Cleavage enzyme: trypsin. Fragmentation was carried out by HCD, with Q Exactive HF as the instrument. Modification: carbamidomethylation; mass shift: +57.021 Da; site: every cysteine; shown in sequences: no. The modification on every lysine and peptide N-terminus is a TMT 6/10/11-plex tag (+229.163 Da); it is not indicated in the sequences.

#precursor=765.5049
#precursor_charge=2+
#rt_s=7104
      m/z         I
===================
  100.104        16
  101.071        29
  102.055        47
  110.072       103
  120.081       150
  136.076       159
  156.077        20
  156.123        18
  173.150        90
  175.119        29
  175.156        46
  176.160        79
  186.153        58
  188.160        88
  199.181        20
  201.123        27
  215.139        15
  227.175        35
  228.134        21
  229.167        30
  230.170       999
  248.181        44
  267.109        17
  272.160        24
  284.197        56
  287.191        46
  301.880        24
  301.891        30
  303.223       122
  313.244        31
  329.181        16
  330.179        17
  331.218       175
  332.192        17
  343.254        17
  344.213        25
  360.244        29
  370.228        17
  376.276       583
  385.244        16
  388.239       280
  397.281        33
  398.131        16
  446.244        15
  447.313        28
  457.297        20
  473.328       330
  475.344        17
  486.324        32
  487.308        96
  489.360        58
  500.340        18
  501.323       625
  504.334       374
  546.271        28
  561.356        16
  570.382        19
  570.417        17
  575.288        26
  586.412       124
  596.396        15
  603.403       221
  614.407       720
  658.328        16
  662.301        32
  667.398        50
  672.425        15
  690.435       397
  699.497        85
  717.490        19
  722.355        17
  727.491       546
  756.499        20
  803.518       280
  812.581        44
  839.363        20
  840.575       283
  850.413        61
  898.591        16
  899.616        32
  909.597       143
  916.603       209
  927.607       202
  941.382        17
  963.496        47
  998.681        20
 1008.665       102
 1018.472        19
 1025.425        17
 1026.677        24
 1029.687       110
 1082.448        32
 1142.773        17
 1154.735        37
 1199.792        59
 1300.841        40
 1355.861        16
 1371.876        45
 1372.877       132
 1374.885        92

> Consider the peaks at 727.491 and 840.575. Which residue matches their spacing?
Gap 113.084: leucine or isoleucine (L/I), residue mass 113.084.

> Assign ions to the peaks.
376.276 = y(1), 504.334 = y(2), 603.403 = y(3), 690.435 = y(4), 803.518 = y(5), 916.603 = y(6), 1029.687 = y(7), 1142.773 = y(8), 1199.792 = y(9), 331.218 = b(1), 388.239 = b(2), 501.323 = b(3), 614.407 = b(4), 727.491 = b(5), 840.575 = b(6), 927.607 = b(7), 1026.677 = b(8), 1154.735 = b(9), 486.324 = y(2)-H2O, 487.308 = y(2)-NH3, 672.425 = y(4)-H2O, 898.591 = y(6)-H2O, 370.228 = b(2)-H2O, 596.396 = b(4)-H2O, 909.597 = b(7)-H2O, 1008.665 = b(8)-H2O, 303.223 = a(1), 360.244 = a(2), 473.328 = a(3), 586.412 = a(4), 699.497 = a(5), 812.581 = a(6), 899.616 = a(7), 998.681 = a(8), 756.499 = precursor-H2O²⁺, 199.181 = int(LL-CO), 201.123 = int(LS), 227.175 = int(LL), 228.134 = int(VQ), 284.197 = int(GLL), 397.281 = int(GLLL), 101.071 = imm(Q), 230.170 = tag ion

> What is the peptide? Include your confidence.
1. TGLLLLSVQK (prob. 0.99)

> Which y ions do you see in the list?
y1, y2, y3, y4, y5, y6, y7, y8 and y9.